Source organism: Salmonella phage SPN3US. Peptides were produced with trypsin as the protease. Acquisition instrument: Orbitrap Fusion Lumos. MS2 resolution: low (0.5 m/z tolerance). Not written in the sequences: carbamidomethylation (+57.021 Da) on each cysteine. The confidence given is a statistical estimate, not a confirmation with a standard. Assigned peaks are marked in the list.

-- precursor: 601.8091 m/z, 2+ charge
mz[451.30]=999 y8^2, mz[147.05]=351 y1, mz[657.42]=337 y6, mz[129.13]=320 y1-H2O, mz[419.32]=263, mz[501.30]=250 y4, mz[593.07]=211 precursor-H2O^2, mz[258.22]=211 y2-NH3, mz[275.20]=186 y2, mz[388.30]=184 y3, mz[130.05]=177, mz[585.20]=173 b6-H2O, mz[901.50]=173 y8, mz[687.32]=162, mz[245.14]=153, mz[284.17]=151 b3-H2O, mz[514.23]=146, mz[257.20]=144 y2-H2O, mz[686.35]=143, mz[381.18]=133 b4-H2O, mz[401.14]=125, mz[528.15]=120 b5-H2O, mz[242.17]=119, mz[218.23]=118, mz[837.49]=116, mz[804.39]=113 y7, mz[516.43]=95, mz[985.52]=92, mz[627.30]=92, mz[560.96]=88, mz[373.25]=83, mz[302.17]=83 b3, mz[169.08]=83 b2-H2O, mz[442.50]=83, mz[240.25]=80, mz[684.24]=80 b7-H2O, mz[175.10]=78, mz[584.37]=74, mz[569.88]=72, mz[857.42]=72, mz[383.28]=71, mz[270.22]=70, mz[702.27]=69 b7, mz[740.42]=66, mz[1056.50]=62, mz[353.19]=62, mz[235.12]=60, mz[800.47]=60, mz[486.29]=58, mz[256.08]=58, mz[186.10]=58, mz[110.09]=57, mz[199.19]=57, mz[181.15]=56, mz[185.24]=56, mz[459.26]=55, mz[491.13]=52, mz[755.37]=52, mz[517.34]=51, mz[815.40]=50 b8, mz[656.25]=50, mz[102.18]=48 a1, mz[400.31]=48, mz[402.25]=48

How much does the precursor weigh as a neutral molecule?
1201.604 Da, calculated as (m/z − 1.00728) × 2.

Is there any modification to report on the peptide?
Yes. On the peptide: oxidation on M5.

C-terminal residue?
Residue: lysine (K).

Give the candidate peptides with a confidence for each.
EGDPM[Oxidation]GVIIQK - 0.99

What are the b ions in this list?
b3, b7 and b8.

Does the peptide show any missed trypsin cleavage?
Missed cleavages: none.

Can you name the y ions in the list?
y1, y2, y3, y4, y6, y7 and y8.

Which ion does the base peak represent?
At m/z 451.30 the ion is y8^2, which denotes the last 8 residues (PMGVIIQK), charge 2+.